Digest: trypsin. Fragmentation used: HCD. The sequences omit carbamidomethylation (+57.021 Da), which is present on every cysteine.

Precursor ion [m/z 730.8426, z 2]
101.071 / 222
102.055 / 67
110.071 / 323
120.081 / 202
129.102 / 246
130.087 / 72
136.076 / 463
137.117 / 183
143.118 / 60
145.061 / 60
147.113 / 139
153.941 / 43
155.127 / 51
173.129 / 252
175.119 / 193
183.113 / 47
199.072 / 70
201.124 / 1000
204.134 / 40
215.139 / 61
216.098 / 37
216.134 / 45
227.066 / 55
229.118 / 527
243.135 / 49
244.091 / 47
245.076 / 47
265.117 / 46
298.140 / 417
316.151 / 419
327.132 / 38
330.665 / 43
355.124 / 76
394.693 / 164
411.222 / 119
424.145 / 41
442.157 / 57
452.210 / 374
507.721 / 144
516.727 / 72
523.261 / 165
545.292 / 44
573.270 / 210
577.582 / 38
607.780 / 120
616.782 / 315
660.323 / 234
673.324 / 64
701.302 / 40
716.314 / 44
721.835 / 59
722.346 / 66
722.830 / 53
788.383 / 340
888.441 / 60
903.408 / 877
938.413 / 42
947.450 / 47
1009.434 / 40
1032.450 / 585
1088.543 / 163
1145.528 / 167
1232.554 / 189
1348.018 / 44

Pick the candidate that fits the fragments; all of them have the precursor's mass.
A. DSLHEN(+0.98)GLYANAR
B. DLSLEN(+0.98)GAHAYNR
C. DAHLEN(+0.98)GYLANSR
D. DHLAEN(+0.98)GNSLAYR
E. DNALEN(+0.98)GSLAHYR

B.

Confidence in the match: almost certain
Annotated peaks: 102.055 -> imm E, 110.071 -> imm H, 136.076 -> imm Y, 175.119 -> y(1)+, 201.124 -> a(2)+, 215.139 -> internal LE-CO, 227.066 -> internal EN(+0.98)-H2O, 229.118 -> b(2)+, 243.135 -> internal LE, 244.091 -> internal N(+0.98)GA, 245.076 -> internal EN(+0.98), 298.140 -> b(3)-H2O+, 316.151 -> b(3)+, 394.693 -> y(7)++, 411.222 -> b(4)-H2O+, 452.210 -> y(8)++, 507.721 -> y(9)-H2O++, 516.727 -> y(9)++, 523.261 -> y(4)+, 573.270 -> y(10)++, 607.780 -> y(11)-H2O++, 616.782 -> y(11)++, 660.323 -> y(5)+, 673.324 -> y(12)++, 721.835 -> parent-H2O++, 788.383 -> y(7)+, 903.408 -> y(8)+, 938.413 -> b(9)+, 1032.450 -> y(9)+, 1145.528 -> y(10)+, 1232.554 -> y(11)+